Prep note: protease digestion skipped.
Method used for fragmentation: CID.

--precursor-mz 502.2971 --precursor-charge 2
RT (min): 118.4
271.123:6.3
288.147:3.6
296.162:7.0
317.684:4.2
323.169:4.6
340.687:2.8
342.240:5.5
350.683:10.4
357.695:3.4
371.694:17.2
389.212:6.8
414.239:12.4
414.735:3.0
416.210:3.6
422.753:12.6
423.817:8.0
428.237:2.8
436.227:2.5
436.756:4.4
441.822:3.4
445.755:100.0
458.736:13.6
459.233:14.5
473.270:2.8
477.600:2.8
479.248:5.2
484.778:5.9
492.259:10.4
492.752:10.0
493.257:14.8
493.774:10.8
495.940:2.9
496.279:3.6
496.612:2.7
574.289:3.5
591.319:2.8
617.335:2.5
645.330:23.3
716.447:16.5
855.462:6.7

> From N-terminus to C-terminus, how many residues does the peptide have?
A total of 8 residues.

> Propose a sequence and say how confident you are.
MRFRAPLL
Est. probability: 0.99

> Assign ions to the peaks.
645.330 [b5-NH3] | 371.694 [b6-NH3++] | 716.447 [y6] | 493.774 [p-NH3++] | 296.162 [b4++] | 855.462 [b7-NH3] | 271.123 [b2-NH3] | 342.240 [y3] | 323.169 [b5-NH3++] | 436.756 [b7++] | 288.147 [b2] | 574.289 [b4-NH3] | 428.237 [b7-NH3++] | 591.319 [b4]